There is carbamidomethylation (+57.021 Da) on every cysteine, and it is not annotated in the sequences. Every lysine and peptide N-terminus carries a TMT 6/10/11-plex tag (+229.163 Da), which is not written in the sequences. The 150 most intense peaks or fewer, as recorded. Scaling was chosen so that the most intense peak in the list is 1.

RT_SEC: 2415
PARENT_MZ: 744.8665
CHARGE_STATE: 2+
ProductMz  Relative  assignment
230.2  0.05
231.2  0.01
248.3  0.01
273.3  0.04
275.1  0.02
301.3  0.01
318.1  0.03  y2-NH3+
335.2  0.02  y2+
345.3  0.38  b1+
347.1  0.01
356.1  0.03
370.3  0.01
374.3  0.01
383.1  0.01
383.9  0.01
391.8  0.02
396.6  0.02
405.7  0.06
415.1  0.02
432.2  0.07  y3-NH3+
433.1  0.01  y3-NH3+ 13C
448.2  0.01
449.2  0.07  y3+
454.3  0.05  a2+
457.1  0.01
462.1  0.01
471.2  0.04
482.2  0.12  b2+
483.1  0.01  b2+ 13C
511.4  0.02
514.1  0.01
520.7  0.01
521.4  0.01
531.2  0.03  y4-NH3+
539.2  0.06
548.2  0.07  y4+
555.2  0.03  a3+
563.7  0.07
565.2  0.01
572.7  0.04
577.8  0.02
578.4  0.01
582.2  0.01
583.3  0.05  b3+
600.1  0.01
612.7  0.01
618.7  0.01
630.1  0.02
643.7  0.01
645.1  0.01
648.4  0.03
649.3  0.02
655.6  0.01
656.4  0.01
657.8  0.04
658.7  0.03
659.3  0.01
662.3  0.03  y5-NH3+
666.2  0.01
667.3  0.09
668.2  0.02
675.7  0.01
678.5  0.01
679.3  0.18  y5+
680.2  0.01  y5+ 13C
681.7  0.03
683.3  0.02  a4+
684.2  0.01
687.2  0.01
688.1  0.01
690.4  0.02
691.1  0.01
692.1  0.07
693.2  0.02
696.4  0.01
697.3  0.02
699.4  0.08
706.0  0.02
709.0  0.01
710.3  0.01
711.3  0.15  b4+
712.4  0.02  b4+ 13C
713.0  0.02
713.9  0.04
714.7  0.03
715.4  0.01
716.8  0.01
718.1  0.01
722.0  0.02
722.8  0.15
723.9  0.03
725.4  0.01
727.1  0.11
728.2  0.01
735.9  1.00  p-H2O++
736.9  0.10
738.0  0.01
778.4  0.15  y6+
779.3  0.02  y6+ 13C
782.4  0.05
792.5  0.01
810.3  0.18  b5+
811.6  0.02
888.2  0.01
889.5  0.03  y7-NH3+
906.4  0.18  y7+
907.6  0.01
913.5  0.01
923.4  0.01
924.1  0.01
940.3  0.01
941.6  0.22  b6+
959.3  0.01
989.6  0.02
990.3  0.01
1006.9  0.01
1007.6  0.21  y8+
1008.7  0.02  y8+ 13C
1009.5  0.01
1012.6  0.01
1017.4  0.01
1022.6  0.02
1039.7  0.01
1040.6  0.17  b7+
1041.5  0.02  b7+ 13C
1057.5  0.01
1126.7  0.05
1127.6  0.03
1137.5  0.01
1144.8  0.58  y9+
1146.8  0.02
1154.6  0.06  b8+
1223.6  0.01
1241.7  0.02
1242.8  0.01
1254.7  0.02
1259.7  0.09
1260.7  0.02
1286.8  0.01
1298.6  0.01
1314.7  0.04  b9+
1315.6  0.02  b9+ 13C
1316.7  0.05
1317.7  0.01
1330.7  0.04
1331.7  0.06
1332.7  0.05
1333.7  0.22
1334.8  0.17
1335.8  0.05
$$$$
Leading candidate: DHTQVMVNCR
Estimated probability: 99%
Theoretical neutral mass: 1487.7176 Da | Error: +0.6 ppm | Share of listed intensity explained: 58% | Bonds covered: 9 of 9 | From protein: Small nuclear ribonucleoprotein Sm D2 (PAPYR_5668, A0ABQ8UGW1) | Residues: 37-46 | Organism: Paratrimastix pyriformis | Residues whose order the peaks leave open: none

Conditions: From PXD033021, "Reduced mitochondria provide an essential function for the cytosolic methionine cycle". Source species: Paratrimastix pyriformis. Recorded for this sample: material: cells; tmt channels: differential centrifugation subcellular fractions (LOPIT). The proteins were cleaved with trypsin. These are CID spectra acquired on Orbitrap Fusion. Fragment masses are of low resolution, good to about 0.5 m/z.